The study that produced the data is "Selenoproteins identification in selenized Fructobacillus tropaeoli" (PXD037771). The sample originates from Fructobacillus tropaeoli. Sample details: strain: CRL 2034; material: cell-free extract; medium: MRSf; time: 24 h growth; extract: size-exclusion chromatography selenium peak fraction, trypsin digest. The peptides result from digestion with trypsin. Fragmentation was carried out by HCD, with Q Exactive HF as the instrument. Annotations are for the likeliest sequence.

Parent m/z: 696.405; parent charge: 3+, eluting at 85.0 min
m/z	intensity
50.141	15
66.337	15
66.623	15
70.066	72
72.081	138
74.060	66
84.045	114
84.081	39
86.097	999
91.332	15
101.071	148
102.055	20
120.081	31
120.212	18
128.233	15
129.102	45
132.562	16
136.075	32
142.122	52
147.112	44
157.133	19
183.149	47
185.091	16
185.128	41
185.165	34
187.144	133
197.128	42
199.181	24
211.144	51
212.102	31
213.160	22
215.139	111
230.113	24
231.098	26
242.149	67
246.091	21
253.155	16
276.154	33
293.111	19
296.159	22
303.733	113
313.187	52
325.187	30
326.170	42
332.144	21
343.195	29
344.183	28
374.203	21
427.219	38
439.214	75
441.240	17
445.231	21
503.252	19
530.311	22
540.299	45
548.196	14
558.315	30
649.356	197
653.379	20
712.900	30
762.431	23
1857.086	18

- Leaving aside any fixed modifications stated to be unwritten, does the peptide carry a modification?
  Modifications to report: none.

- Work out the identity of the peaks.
  70.066  immonium P
74.060  y1^2
84.045  immonium E-H2O
84.081  immonium K-NH3
86.097  immonium L/I
101.071  immonium Q
102.055  immonium E
129.102  y1-H2O
136.075  immonium Y
147.112  y1
157.133  internal AL-CO
183.149  internal LP-CO
185.128  internal AL
187.144  a2
197.128  b2-H2O
211.144  internal LP
212.102  internal QT-H2O
215.139  b2
230.113  internal QT
231.098  internal TE
242.149  internal IQ
276.154  y2
293.111  internal YE
313.187  internal IQA
325.187  y5^2
326.170  b3-H2O
332.144  internal TET
343.195  internal LQT
344.183  b3
427.219  b4-H2O
439.214  y3
445.231  b4
503.252  internal PIYE
540.299  b5-H2O
558.315  b5
649.356  y5
653.379  b6-H2O
762.431  y6

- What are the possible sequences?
  LTETLIQALQTLLPIYEK (firm, 99%)

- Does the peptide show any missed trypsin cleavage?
  It has none.

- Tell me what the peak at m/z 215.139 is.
  That's b2 at m/z 215.139, in other words the first 2 residues (LT), charge 1+.

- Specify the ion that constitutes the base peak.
  Assignment for m/z 86.097: immonium L/I, i.e. the immonium ion of leucine or isoleucine.

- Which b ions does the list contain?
  b2, b3, b4 and b5.